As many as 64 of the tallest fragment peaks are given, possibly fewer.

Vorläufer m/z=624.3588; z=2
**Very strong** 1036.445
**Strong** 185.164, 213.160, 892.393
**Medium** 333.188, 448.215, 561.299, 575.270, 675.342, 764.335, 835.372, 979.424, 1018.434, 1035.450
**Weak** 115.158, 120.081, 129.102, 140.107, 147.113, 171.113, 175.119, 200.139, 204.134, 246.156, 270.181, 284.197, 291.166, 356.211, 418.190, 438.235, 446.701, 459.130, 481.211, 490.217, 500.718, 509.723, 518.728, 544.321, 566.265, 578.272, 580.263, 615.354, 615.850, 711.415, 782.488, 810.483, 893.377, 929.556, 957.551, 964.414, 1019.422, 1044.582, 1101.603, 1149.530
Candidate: RPSSVK(prop)VFSGK
Probability correct: 0.40
Fragment annotation:
- b7, 810.483
- y3, 291.166
- y2, 204.134
- b6, 711.415
- y1-H2O, 129.102
- a7, 782.488
- b8, 957.551
- y4, 438.235
- precursor-NH3^2, 615.850
- b6^2, 356.211
- b9, 1044.582
- precursor-H2O^2, 615.354
- y1, 147.113
- a8, 929.556
- imm(F), 120.081
- b10, 1101.603

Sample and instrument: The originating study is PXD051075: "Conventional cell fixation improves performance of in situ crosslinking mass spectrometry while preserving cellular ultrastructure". The study covers Escherichia coli and Homo sapiens. Live, formaldehyde-fixed or fixed+permeabilized A549 cells labeled with 1 mM NHS ester for 30 min, Tris-quenched, formaldehyde reversed by boiling, SP3 cleanup, trypsin digest, C18 ZipTip; nanoLC C18 50 cm, Orbitrap Eclipse DDA stepped HCD. The sample: strain: A549; material: cells; treatment: 4% formaldehyde fixation; dose: 1 mM labeling reagent; time: 30 min labeling; medium: Ham's F-12K with 10% FBS. The protease here was trypsin. For these measurements the instrument was Orbitrap Eclipse and fragmentation was done by HCD.